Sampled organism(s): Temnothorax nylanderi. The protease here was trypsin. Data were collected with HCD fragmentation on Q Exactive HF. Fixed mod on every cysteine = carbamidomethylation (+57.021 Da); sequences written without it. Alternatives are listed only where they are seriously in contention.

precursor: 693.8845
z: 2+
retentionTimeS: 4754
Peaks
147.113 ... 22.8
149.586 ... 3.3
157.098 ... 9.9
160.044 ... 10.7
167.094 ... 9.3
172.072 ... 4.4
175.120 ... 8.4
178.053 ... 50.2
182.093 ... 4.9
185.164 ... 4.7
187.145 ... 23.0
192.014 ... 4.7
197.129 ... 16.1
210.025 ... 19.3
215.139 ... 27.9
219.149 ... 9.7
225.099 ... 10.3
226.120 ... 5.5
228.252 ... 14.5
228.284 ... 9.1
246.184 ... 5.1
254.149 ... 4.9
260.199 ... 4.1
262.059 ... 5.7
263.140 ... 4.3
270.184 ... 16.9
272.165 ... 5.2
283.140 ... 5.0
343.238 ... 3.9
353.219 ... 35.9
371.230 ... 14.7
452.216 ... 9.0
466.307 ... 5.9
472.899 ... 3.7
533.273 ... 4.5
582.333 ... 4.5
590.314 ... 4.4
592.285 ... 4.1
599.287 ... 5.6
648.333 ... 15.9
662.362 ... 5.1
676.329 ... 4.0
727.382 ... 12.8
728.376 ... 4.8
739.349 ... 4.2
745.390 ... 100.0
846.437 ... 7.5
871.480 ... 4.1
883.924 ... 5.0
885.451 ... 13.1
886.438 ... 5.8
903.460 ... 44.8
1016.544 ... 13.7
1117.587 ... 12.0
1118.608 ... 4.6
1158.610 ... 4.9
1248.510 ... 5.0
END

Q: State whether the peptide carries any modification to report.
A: No, there is none to report.

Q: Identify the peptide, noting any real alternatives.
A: {"GVITIGTPPQEFK": "very strong, 99%"}

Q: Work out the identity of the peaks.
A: y1+ at 147.113, b2+ at 157.098, internal IT-CO at 187.145, internal IT-H2O at 197.129, internal IT at 215.139, internal PQ at 226.120, b3+ at 270.184, a4+ at 343.238, b4-H2O+ at 353.219, b4+ at 371.230, internal PPQE at 452.216, b5-H2O+ at 466.307, y4-H2O+ at 533.273, internal PPQEF at 599.287, y5+ at 648.333, y6-H2O+ at 727.382, y6+ at 745.390, y7+ at 846.437, y8-H2O+ at 885.451, y8-NH3+ at 886.438, y8+ at 903.460, y9+ at 1016.544, y10+ at 1117.587

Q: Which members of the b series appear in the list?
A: b2, b3 and b4.

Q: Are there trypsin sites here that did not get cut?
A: None present.